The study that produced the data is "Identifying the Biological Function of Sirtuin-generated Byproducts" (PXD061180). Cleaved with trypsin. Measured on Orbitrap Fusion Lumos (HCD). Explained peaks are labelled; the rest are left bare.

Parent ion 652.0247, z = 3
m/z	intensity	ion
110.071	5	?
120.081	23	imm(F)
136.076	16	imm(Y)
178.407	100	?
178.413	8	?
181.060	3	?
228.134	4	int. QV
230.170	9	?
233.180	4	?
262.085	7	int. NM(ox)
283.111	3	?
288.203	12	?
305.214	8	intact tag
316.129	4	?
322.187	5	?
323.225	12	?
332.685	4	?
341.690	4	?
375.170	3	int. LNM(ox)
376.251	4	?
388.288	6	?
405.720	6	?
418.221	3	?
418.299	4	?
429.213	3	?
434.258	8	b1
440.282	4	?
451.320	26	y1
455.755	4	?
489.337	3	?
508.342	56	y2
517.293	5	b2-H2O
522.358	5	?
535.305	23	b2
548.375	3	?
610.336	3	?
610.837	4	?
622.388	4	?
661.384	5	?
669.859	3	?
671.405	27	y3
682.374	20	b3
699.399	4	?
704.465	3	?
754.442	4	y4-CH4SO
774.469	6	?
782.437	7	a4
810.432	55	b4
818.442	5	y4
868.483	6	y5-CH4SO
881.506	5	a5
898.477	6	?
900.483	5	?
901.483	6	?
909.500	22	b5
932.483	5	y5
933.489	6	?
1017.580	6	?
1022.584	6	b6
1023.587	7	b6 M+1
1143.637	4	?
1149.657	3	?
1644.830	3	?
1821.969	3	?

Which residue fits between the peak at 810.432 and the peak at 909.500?
The distance between the peaks is 99.068, which fits the residue mass of valine (V), 99.068.

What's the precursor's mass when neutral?
Result 1953.052 Da; calc: (m/z − 1.00728) × 3.

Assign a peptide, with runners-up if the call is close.
(tmtpro)-ETFQVLNM(ox)YGK(tmtpro)
Match confidence: 0.99
Not ruled out: nothing close